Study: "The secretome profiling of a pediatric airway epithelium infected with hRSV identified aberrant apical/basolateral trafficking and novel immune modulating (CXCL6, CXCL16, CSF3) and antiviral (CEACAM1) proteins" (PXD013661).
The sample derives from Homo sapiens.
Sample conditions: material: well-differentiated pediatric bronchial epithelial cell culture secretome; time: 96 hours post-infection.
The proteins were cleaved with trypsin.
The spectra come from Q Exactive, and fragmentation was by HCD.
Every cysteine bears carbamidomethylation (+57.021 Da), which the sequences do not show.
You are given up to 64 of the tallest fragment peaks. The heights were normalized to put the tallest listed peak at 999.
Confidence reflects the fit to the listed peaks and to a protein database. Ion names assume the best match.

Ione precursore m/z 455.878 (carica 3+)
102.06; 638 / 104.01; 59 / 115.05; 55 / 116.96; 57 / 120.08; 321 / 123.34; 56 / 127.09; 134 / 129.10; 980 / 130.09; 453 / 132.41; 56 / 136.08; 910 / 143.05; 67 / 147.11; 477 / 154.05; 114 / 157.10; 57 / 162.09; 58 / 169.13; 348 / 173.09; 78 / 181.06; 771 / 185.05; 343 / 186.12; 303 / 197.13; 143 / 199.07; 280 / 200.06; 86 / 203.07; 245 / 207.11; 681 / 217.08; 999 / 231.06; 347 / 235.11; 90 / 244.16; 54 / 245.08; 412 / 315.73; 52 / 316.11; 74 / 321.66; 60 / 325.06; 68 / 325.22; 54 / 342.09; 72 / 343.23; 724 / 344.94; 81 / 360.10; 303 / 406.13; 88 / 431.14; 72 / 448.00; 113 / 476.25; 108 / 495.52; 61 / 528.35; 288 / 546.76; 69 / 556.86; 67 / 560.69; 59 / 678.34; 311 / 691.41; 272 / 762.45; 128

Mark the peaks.
147.11 (y1 +K); 343.23 (y3 +PV); 528.35 (y5 +GK); 691.41 (y6 +Y); 762.45 (y7 +A); 245.08 (b2 +DE); 360.10 (b3 +D); 129.10 (y1-H2O); 130.09 (y1-NH3); 325.22 (y3-H2O); 342.09 (b3-H2O); 217.08 (a2); 316.11 (internal DEA); 431.14 (internal DDEA); 102.06 (immonium E); 136.08 (immonium Y)

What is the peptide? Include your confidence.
{"DEDDEAYGKPVK": "99%"}

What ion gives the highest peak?
m/z 217.08 = a2; the first 2 residues (DE), charge 1+, minus CO.

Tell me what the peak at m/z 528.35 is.
The signal at m/z 528.35 corresponds to y5, namely the last 5 residues (GKPVK), charge 1+.

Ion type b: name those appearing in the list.
b2 and b3.

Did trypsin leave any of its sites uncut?
Missed sites: 0.